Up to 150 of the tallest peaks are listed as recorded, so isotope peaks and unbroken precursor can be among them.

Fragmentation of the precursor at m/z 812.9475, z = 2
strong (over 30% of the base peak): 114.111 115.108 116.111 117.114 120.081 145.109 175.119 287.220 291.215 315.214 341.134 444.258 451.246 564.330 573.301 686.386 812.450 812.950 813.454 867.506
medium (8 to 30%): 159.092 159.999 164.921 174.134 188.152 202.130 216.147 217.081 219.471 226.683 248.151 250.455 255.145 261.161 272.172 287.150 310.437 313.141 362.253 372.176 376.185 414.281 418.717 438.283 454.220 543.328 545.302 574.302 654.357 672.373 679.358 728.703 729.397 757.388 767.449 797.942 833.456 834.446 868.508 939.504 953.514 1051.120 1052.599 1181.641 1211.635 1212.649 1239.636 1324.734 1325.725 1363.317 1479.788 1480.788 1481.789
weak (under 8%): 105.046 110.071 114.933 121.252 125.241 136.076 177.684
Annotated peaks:
ion	m/z
y1	291.215
y2	451.246
y3	564.330
y4	679.358
y6	939.504
y7	1052.599
y8	1181.641
b1	202.130
b2	315.214
b3	444.258
b4	573.301
b5	686.386
b6	833.456
a1	174.134
a2	287.220
a4	545.302
parent^2	812.950
int IEE	372.176
int FLD	376.185
immonium F	120.081
cleaved tag	145.109
tag reporter	114.111
tag reporter	115.108
tag reporter	116.111
tag reporter	117.114
b4 M+1	574.302
parent^2 M+1	813.454
Likeliest peptide: [+144.1021]-GIEELFLDLC[+57.0215]K[+144.1021]
How sure: firm, 99%
Other candidates: none
Elemental formula: C68[13C]6H121N15[15N]2O21S | Share of listed intensity explained: 55% | Cleavages seen: 10 of 10 | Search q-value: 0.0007

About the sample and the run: The specimen is from Mus musculus. Sample conditions: material: sperm; itraq mix: Cmtm4 knockout and wild type. Proteolysis: trypsin. Instrument: Q Exactive.